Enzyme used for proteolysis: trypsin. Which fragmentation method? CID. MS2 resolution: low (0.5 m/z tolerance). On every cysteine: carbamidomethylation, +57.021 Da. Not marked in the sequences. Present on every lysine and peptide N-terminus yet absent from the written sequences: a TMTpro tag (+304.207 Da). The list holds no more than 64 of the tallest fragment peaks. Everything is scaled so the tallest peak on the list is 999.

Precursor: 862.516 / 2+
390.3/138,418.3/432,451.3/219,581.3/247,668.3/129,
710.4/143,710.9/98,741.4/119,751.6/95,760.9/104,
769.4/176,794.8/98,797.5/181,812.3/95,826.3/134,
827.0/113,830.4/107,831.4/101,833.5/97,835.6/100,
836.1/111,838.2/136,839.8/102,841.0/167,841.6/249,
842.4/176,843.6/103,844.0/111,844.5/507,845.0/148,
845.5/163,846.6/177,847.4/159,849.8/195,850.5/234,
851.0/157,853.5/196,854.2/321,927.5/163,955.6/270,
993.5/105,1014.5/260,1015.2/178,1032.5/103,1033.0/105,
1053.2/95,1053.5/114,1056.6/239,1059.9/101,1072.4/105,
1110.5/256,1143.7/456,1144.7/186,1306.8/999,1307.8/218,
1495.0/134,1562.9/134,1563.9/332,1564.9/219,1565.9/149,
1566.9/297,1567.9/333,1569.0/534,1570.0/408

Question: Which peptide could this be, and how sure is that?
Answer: LYSTSASPLVLLR
Estimated confidence: secure, 99%

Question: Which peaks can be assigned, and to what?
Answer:
390.3,a1
418.3,b1
581.3,b2
668.3,b3
710.4,y6
741.4,a4
769.4,b4
797.5,y7
850.5,y8-H2O
853.5,parent-H2O++
927.5,b6
955.6,y9
1014.5,b7
1056.6,y10
1143.7,y11
1144.7,y11 M+1
1306.8,y12
1307.8,y12 M+1

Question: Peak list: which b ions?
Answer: b1, b2, b3, b4, b6 and b7.

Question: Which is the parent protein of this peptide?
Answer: Ubiquinone biosynthesis monooxygenase COQ6, mitochondrial (COQ6, Q9Y2Z9), residues 433 to 445.